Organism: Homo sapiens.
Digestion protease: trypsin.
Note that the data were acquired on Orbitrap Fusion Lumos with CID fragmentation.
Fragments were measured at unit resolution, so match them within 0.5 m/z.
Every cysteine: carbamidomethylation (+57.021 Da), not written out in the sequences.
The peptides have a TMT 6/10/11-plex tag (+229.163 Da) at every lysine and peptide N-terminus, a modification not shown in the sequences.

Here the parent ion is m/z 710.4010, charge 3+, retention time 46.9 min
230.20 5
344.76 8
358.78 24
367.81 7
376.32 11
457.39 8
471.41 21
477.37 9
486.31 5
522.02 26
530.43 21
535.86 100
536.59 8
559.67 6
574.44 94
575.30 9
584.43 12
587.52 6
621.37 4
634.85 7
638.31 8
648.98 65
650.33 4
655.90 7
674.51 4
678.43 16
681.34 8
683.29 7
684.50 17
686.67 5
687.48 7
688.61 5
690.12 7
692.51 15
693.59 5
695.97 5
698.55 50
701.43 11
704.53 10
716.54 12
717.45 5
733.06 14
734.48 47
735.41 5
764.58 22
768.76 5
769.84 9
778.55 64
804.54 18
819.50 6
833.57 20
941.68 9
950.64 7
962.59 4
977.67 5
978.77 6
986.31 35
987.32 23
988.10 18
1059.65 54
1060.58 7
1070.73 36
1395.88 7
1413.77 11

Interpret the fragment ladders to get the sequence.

The precursor, m/z 710.4010 with charge state 3+, has neutral mass 2128.181 Da.

y-ion ladder, read starting at the C-terminus, from H2O plus a proton (19.018):
y1 376.32: +357.30 = K(+229.16)
y2 477.37: +101.05 = T
y3 574.44: +97.07 = P
y4 734.48: +160.04 = C(+57.02)
y5 833.57: +99.09 = V
y6 962.59: +129.02 = E
y7 1059.65: +97.06 = P
y ion 1413.77: +354.12 = an unassigned stretch
Step from the last y ion to MH+: 715.42 = a mass that would fit E + K(+229.16), after taking off the terminal +229.16

Series: b; read from: N-terminus; start: a proton (1.007):
b1 587.52: +586.51 = K(+229.16) with the terminal +229.16
b2 716.54: +129.02 = E
b4 941.68: +225.14 = a mass that would fit P + Q
b5 1070.73: +129.05 = E
b ion 1395.88: +325.15 = an unassigned stretch

That gives KE(225.14 Da)EPEVCPTK; these steps do not settle the rest.

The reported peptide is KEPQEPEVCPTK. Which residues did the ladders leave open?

PQ weighs 225.111, for the gap of 225.14.
The whole peptide comes to 2128.181 Da, against 2128.181 measured.

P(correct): 99%
Peak assignments: 535.86 = b5(2+), 574.44 = y3, 648.98 = b7(2+), 778.55 = b9(2+), 1059.65 = y7, 698.55 = b8(2+) or b2-H2O, 734.48 = y4, 1070.73 = b5, 358.78 = b2(2+), 530.43 = y7(2+), 471.41 = b4(2+), 833.57 = y5, 716.54 = b2, 584.43 = b6(2+), 376.32 = y1, 1413.77 = y10, 704.53 = precursor-H2O(3+), 477.37 = y2, 941.68 = b4, 575.30 = y3 M+1, 367.81 = y4(2+), 1395.88 = b8, 1060.58 = y7 M+1, 587.52 = b1, 735.41 = y4 M+1, 962.59 = y6